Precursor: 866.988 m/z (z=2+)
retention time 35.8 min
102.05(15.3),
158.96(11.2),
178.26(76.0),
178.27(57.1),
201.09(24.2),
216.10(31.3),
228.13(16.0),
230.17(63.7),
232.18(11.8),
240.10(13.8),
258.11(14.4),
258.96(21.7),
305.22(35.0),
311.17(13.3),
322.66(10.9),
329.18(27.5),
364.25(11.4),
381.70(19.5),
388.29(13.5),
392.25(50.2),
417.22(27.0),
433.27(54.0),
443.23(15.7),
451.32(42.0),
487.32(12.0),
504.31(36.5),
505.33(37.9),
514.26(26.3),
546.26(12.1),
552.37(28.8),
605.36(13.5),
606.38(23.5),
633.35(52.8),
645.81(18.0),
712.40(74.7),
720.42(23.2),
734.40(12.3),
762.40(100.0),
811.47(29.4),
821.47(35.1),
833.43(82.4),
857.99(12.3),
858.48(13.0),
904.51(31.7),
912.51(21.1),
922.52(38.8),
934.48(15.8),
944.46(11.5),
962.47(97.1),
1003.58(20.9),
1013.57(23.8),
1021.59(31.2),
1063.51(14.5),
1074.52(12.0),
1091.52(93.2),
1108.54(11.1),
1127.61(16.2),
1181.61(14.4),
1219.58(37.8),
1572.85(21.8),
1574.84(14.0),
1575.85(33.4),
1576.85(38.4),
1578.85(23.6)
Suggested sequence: [TMTpro]-SITNTTVC[Carbamidomethyl]TK[TMTpro], 0.90
Modified residues: a TMTpro tag on the N-terminus, carbamidomethylation on C8 and a TMTpro tag on K10
Molecular formula: C61[13C]14H131N15[15N]4O24S
Explained intensity: 34%
Organism: Mus musculus
Precursor neutral mass: 1731.961 Da
Ions assigned:
- y3, 712.40
- b1, 392.25
- y1, 451.32
- b6, 922.52
- b2, 505.33
- b5, 821.47
- intact tag, 305.22
- b6-H2O, 904.51
- b7, 1021.59
- y4, 811.47
- y2, 552.37
- internal ITN, 329.18
- y6, 1013.57
- b3, 606.38
- b4, 720.42
- y5, 912.51
- b7-H2O, 1003.58
- y7, 1127.61
- b8, 1181.61
- internal ITN-H2O, 311.17
- precursor-NH3 2+, 858.48
- precursor-H2O 2+, 857.99
- b2-H2O, 487.32
- a1, 364.25

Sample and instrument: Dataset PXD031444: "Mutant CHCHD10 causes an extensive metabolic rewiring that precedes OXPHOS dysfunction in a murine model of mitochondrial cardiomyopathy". Material from Mus musculus was analysed. Experimental condition: material: heart. Digestion was done with trypsin. Instrument: Orbitrap Fusion Lumos; fragmentation: HCD.